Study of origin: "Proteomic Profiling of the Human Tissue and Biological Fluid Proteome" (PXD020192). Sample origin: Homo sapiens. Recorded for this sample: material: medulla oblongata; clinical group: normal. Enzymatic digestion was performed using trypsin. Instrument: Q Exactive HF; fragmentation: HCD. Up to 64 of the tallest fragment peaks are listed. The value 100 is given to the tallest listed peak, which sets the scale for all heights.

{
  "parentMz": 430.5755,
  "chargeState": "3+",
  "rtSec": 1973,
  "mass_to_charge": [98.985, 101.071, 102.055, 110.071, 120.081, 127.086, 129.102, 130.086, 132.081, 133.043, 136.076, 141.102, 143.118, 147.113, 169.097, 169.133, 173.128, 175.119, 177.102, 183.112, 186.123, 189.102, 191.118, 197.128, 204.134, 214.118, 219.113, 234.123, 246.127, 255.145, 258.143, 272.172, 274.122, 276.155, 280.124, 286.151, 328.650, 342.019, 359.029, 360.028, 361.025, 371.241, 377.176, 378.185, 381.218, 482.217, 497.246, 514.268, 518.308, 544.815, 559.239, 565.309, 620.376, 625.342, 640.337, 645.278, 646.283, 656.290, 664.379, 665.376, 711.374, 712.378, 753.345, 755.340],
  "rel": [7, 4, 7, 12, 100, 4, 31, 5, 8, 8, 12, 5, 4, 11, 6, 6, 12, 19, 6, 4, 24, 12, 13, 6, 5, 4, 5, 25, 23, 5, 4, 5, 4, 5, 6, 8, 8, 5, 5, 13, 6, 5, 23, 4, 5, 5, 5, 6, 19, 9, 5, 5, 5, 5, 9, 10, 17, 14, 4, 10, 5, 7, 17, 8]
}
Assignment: REPNKFFVPR (99%)
Theoretical neutral mass: 1288.7040 Da | Precursor error: +0.5 ppm | Bonds covered: 7 of 9 | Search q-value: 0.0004 | From protein: Glycogen phosphorylase, muscle form (PYGM, P11217) | Organism: Homo sapiens | Observed mass: 1288.705 Da | Order taken from the database: R1-E2, P3-N4
Marked peaks: 102.055 E immonium, 120.081 F immonium, 175.119 y1, 186.123 y3(2+), 255.145 y2-NH3, 272.172 y2, 286.151 b2, 371.241 y3, 497.246 b4, 518.308 y4, 625.342 b5, 665.376 y5